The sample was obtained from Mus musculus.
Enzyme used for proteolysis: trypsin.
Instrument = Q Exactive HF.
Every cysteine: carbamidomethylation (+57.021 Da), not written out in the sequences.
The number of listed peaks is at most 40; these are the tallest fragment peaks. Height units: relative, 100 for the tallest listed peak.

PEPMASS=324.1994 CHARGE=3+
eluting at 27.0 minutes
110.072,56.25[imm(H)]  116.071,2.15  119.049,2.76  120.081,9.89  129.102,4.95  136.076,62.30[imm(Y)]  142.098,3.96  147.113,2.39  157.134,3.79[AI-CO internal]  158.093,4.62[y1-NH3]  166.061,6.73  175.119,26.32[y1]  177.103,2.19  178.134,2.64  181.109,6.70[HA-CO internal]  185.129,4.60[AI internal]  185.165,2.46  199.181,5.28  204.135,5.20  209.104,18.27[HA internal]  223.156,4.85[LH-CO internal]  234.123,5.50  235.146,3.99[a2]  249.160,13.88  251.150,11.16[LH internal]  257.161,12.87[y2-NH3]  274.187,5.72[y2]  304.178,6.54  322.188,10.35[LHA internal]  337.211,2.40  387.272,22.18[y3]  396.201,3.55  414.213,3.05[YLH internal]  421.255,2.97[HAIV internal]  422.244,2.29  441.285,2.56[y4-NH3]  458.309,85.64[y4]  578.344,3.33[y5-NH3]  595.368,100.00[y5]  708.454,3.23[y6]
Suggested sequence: VYLHAIVR
P(correct): 0.99
Elemental formula: C46H75N13O10
Precursor error: +0.4 ppm
Explained intensity: 84%
Bonds covered: 6 of 7
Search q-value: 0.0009
Precursor neutral mass: 969.576 Da